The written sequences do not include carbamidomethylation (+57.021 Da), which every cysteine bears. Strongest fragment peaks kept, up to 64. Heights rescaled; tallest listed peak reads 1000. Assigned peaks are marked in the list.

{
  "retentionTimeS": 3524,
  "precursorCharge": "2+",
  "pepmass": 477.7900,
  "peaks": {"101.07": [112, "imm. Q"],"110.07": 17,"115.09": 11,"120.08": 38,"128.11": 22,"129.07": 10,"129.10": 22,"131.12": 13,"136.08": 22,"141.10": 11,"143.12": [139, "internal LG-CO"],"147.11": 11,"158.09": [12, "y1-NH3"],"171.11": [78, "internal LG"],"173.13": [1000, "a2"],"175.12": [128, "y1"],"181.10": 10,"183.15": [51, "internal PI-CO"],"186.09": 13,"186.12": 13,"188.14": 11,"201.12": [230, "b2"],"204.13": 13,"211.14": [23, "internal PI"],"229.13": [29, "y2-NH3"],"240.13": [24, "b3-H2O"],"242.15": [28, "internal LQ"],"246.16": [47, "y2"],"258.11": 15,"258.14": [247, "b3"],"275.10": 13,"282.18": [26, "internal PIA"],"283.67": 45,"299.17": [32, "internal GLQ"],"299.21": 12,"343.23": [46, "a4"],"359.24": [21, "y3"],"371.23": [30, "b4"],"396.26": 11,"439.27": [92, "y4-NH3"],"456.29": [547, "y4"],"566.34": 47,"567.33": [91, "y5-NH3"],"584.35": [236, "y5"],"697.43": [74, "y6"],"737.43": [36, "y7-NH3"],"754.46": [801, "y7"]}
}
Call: SLGLQPIAR
How sure: 99%
Mods: none
Molecular formula: C42H75N13O12
Theoretical neutral mass: 953.5658 Da
Precursor error: -0.4 ppm
Intensity explained: 92%
Backbone bonds with an ion: 7 of 8
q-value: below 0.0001
Protein match: Acetyl-CoA acetyltransferase (atoB, Q1LS84)
Location: 268-276
Species: Cupriavidus metallidurans
Neutral mass: 953.565 Da
Order not fixed by the main ion series: S1-L2

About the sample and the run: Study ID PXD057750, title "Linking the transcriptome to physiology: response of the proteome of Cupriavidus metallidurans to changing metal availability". The sample was taken from Cupriavidus metallidurans CH34. Proteolysis: trypsin. Spectra were acquired by HCD fragmentation; the instrument was Orbitrap Exploris 480.